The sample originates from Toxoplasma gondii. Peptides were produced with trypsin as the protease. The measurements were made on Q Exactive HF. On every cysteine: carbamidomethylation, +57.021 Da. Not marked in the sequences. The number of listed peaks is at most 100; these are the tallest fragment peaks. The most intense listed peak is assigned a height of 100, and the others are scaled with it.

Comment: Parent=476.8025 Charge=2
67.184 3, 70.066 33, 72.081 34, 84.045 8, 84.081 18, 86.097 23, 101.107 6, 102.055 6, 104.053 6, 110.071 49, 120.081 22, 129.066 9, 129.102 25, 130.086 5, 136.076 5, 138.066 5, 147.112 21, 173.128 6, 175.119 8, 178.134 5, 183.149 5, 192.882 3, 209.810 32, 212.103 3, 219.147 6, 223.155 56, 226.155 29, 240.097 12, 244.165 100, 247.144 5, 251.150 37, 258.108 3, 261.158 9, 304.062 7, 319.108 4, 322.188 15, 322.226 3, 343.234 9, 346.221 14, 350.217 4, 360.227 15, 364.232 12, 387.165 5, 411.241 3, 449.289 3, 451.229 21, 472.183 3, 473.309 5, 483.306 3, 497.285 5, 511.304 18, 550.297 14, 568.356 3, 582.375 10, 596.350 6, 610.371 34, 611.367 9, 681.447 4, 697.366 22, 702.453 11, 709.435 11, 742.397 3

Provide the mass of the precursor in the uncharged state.
Evaluating 2 × (m/z − 1.00728) gives 951.590 Da.

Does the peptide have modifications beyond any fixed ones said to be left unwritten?
No modification to report.

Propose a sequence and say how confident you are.
HILFVVPK
Match probability: 0.99

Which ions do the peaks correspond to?
70.066 is immonium P, 72.081 is immonium V, 84.081 is immonium K-NH3, 86.097 is immonium L/I, 101.107 is immonium K, 110.071 is immonium H, 120.081 is immonium F, 129.102 is y1-H2O, 130.086 is y1-NH3, 147.112 is y1, 219.147 is FV-CO internal, 223.155 is a2, 226.155 is y2-H2O, 244.165 is y2, 247.144 is FV internal, 251.150 is b2, 261.158 is LF internal, 343.234 is y3, 346.221 is b3-H2O, 360.227 is LFV internal, 364.232 is b3, 473.309 is ILFV internal, 483.306 is a4, 511.304 is b4, 582.375 is a5, 610.371 is b5, 681.447 is a6, 702.453 is y6, 709.435 is b6